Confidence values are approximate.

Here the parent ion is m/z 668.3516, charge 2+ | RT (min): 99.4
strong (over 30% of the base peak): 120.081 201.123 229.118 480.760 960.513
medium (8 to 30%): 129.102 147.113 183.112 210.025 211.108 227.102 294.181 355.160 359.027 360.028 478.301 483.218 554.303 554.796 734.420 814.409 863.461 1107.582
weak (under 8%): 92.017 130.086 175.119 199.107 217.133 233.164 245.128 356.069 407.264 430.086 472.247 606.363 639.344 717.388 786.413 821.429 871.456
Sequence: EVFPEQQALFK, probability 99%
Mass error: +1.2 ppm
Protein match: Carbonic anhydrase (PA0102, Q9I730)
Species: Pseudomonas aeruginosa
Observed mass: 1334.689 Da
Stretches of unproven order: E1-V2
Peak identities: 147.113 = y1, 294.181 = y2, 407.264 = y3, 478.301 = y4, 606.363 = y5, 734.420 = y6, 863.461 = y7, 960.513 = y8, 480.760 = y8++, 1107.582 = y9, 229.118 = b2, 129.102 = y1-H2O, 130.086 = y1-NH3, 717.388 = y6-NH3, 472.247 = y8-NH3++, 211.108 = b2-H2O, 201.123 = a2, 199.107 = PE-CO internal, 217.133 = FP-CO internal, 227.102 = PE internal, 245.128 = FP internal, 355.160 = PEQ internal, 483.218 = PEQQ internal, 120.081 = immonium F

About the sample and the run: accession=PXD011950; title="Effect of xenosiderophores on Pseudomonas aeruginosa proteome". Organism: Pseudomonas aeruginosa PAO1. Sample details: strain: PAO1; material: cell lysate; medium: iron-starvation medium. The proteins had been digested by trypsin. Spectra were acquired on Q Exactive.